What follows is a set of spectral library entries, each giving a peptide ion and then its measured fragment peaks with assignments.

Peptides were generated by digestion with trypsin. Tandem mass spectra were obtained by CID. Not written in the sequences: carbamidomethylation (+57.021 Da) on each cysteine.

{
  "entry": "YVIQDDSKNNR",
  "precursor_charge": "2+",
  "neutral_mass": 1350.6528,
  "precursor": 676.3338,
  "m_z": [235.144, 263.137, 594.800, 545.773, 366.180, 428.146, 545.267, 242.153, 1089.529, 643.274, 656.260, 331.201, 476.700, 86.097, 105.063, 136.076, 530.728, 403.201, 255.012, 602.271, 97.062, 695.297, 201.111, 583.292, 977.444, 734.331, 263.433, 110.070, 681.773, 976.439, 476.723, 199.185, 1050.562, 326.309, 673.047, 979.043, 959.412, 678.267, 848.376, 586.283, 976.569, 667.824, 830.362, 544.661, 357.188, 684.716, 834.389, 480.208, 674.671, 546.371, 1025.555, 678.051, 519.746, 477.281, 659.302, 848.749, 298.950, 494.261, 392.114],
  "ab": [100, 51, 46, 38, 35, 35, 33, 32, 31, 28, 28, 26, 26, 24, 23, 21, 18, 18, 17, 16, 15, 15, 14, 14, 14, 14, 13, 12, 11, 11, 11, 10, 10, 9, 9, 9, 9, 8, 8, 8, 8, 7, 7, 7, 7, 7, 6, 6, 5, 5, 5, 5, 5, 5, 4, 4, 4, 3, 3],
  "ion": ["a2", "b2", "y10(2+)", "y9(2+) isotope", "", "", "y9(2+)", "", "y9", "", "", "", "", "L/I immonium", "", "Y immonium", "", "y3", "", "b5-NH3", "", "", "", "", "", "b6", "", "", "", "y8", "", "", "", "", "", "", "y8-NH3", "", "y7", "y10-NH3(2+)", "", "precursor-NH3(2+)", "y7-H2O", "", "int(KNN)", "", "", "y8-NH3(2+)", "", "", "", "", "", "", "", "", "", "", ""]
}
Est. probability: 0.99

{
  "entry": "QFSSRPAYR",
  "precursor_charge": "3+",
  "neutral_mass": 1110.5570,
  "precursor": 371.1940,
  "m_z": [418.722, 365.192, 231.114, 375.204, 548.274, 253.641, 248.139, 221.617, 171.033, 359.853, 227.116, 286.201, 331.694, 120.082, 506.269, 60.045, 359.507, 338.189, 331.178, 539.263, 291.214, 279.814, 446.722, 272.173, 609.319, 547.772, 84.044, 259.109, 603.319, 284.197, 116.089, 419.716, 363.116, 492.755, 492.256, 341.542, 495.267, 70.065, 409.718, 365.665, 279.484, 400.715, 284.981, 101.070, 101.263, 314.174, 134.991, 366.180, 548.993, 680.330, 324.283, 785.209, 150.985, 603.412, 409.214, 110.070, 318.508, 1648.924, 366.544, 318.144, 405.176, 249.023, 419.182, 1255.025],
  "ab": [100, 90, 42, 20, 20, 17, 15, 15, 14, 13, 12, 12, 12, 11, 11, 10, 9, 8, 8, 8, 7, 7, 7, 7, 7, 6, 6, 6, 6, 5, 5, 5, 4, 4, 4, 4, 4, 4, 4, 4, 3, 3, 3, 3, 3, 3, 3, 3, 3, 3, 3, 2, 2, 2, 2, 2, 2, 2, 2, 2, 2, 2, 2, 2],
  "ion": ["y7(2+)", "precursor-H2O(3+)", "", "y6(2+)", "", "y4(2+)", "a2", "", "", "", "", "", "y5(2+)", "F immonium", "y4", "S immonium", "", "y2", "", "", "", "", "", "", "", "", "Q-NH3 immonium", "b2-NH3", "", "", "", "", "", "y8(2+) isotope", "y8(2+)", "", "", "P immonium", "y7-H2O(2+)", "", "y7(3+)", "", "", "a1", "", "", "", "", "", "", "", "", "", "", "y3", "", "", "", "", "", "", "", "", ""]
}
Est. probability: 0.99

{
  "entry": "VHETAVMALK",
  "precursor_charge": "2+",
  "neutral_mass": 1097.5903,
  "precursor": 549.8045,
  "m_z": [237.135, 500.269, 862.472, 166.061, 147.113, 86.096, 541.296, 209.140, 220.107, 110.071, 366.177, 733.429, 238.143, 540.800, 532.281, 260.199, 637.329, 129.101, 84.079, 331.236, 130.086, 462.277, 501.285, 467.240, 839.405, 864.276, 267.107, 491.762, 104.052, 538.263, 420.216, 491.264, 221.103, 952.492, 385.192, 368.154, 72.079, 371.192, 561.347, 340.151, 505.278, 510.259, 509.191, 302.155, 522.777, 740.337, 301.171, 369.097, 522.170, 398.195, 504.215, 768.380, 632.415, 234.024, 237.759, 669.305, 585.319, 121.039, 327.685, 853.428, 270.187, 242.187, 519.754, 401.206],
  "ab": [100, 89, 82, 40, 34, 28, 24, 23, 22, 21, 20, 15, 12, 12, 12, 12, 10, 10, 10, 10, 8, 8, 7, 7, 7, 6, 6, 5, 5, 5, 5, 5, 4, 4, 4, 4, 4, 4, 4, 3, 3, 3, 3, 3, 3, 3, 3, 3, 3, 2, 2, 2, 2, 2, 2, 2, 2, 2, 2, 2, 2, 2, 2, 2],
  "ion": ["b2", "y9(2+)", "y8", "", "y1", "L/I immonium", "precursor-NH3(2+)", "a2", "", "H immonium", "b3", "y7", "", "precursor-H2O(2+)", "", "y2", "b6", "y1-H2O", "", "y3", "y1-NH3", "y4", "", "", "b8", "", "int(HE)", "y9-NH3(2+)", "M immonium", "b5", "", "y9-H2O(2+)", "", "b9", "", "", "V immonium", "", "y5", "", "", "", "", "int(AVM)", "", "", "", "", "", "", "", "b7", "", "", "", "", "", "", "", "", "", "y2-H2O", "", "int(ETAV)"]
}
Est. probability: 0.99

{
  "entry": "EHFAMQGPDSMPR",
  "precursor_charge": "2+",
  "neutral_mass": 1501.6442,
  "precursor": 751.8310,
  "m_z": [742.819, 267.109, 249.097, 1236.546, 1089.477, 490.248, 759.347, 467.203, 687.815, 616.259, 744.310, 1018.457, 414.180, 887.403, 485.217, 760.336, 272.173, 726.316, 1013.418, 734.315, 687.316, 415.175, 386.188, 492.258, 606.217, 384.171, 239.113, 1061.413, 721.853, 250.079, 702.318, 114.055, 86.096, 713.712, 1019.448, 259.141, 1090.325, 221.102, 588.260, 599.250, 870.373, 1017.028, 70.065, 1236.969, 375.163, 512.725, 618.771, 755.263, 285.135, 869.389, 393.182, 615.255, 715.335, 803.346, 262.162, 672.635, 526.497, 573.205, 396.169, 748.298, 1219.545, 729.854, 947.368, 709.426],
  "ab": [100, 55, 32, 20, 18, 18, 18, 17, 17, 17, 16, 13, 13, 12, 11, 10, 10, 9, 9, 9, 7, 7, 6, 6, 6, 6, 6, 6, 6, 5, 5, 5, 5, 5, 5, 5, 5, 5, 5, 5, 5, 4, 4, 4, 4, 4, 4, 4, 4, 4, 4, 4, 3, 3, 3, 3, 3, 3, 3, 3, 3, 3, 3, 3],
  "ion": ["precursor-H2O(2+)", "b2", "b2-H2O", "y11", "y10", "y4", "y7", "b4-H2O", "", "b5", "b6", "y9", "b3", "y8", "b4", "", "y2", "b6-H2O", "b9", "", "y12(2+)", "", "a3", "", "", "", "a2", "", "", "", "y6", "", "", "", "", "", "", "", "a5", "", "y8-NH3", "", "P immonium", "", "", "", "y11(2+)", "", "int(HF)", "y8-H2O", "", "", "", "", "", "", "", "", "b3-H2O", "", "y11-NH3", "", "", ""]
}
Est. probability: 0.99